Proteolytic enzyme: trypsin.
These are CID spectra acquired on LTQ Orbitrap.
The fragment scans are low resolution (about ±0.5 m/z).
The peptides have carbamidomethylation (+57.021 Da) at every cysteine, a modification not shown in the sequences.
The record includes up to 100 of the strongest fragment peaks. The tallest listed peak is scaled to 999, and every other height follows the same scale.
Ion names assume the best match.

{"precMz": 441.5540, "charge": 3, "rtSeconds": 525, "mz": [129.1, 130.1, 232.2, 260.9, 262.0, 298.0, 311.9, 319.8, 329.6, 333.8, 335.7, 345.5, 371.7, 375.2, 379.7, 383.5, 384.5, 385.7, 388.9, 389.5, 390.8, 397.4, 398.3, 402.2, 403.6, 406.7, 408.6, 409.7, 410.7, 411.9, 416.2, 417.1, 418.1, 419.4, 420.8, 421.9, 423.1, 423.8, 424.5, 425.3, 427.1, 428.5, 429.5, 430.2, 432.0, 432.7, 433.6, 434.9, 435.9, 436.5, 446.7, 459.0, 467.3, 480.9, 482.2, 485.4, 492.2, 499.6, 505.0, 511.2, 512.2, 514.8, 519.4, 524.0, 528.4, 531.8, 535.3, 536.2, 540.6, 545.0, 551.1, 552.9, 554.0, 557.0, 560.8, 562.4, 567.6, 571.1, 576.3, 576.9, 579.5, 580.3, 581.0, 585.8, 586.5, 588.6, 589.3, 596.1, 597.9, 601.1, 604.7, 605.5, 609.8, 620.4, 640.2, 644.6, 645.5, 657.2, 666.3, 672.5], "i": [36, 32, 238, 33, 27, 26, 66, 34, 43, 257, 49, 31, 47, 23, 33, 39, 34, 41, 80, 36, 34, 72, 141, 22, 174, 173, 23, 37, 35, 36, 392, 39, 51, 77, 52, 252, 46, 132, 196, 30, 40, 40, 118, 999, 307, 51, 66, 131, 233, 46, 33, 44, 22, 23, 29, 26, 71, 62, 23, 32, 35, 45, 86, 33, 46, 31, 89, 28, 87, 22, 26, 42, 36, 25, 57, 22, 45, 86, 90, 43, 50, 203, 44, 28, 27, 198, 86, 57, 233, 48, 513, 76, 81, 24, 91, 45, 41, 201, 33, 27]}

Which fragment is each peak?
432.0 is y3 +REK, 519.4 is y4 +S, 666.3 is y5 +F, 333.8 is y5++, 398.3 is y6++ +E, 576.3 is y9++ +ARE, 604.7 is y10++ +G, 657.2 is b6, 588.6 is b10++, 435.9 is parent-H2O+++

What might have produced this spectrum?
#1 NGAREEFSREK (prob. 0.99)

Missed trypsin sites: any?
2 missed, following R4 and R9.

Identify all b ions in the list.
b6 and b10.

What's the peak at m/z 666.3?
The annotation at m/z 666.3 is y5, which stands for the last 5 residues (FSREK), charge 1+.